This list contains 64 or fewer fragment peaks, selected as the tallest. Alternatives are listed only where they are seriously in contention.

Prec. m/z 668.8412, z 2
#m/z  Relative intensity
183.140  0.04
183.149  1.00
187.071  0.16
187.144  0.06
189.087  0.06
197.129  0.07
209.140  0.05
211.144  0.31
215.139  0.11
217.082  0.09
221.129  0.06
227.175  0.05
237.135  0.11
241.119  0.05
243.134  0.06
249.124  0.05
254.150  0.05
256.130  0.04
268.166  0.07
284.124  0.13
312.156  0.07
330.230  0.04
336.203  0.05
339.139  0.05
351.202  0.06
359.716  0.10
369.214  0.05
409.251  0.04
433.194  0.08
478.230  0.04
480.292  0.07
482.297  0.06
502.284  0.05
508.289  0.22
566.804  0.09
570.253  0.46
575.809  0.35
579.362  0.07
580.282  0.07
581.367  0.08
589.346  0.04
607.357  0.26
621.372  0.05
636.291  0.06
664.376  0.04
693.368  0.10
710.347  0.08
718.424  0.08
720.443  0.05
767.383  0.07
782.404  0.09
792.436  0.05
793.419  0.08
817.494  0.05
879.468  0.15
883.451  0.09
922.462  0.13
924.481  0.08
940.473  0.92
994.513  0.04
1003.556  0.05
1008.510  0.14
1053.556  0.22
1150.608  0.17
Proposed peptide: GEPIGTLVHVGEE
Confidence: very strong
Formula: C58H93N15O21
Theoretical neutral mass: 1335.6670 Da
Error: +0.6 ppm
Intensity explained: 43%
Stretches of unproven order: G1-E2, L7-V8, G11-E13
Peak assignments: 187.071: b2 | 256.130: a3 | 268.166: PIG internal | 284.124: b3 | 336.203: VHV internal | 369.214: PIGT internal | 433.194: y4 | 482.297: PIGTL internal | 502.284: b10²⁺ | 566.804: y11-H2O²⁺ | 570.253: y5 | 575.809: y11²⁺ | 581.367: PIGTLV internal | 782.404: y7 | 883.451: y8 | 922.462: y9-H2O | 940.473: y9 | 1003.556: b10 | 1053.556: y10 | 1150.608: y11

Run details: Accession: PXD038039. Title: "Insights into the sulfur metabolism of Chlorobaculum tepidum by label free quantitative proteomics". Taxon: Chlorobaculum tepidum TLS. Sample conditions: material: whole cell lysate; time: 40 hours post incubation. Enzyme: trypsin. Fragmentation mode: HCD.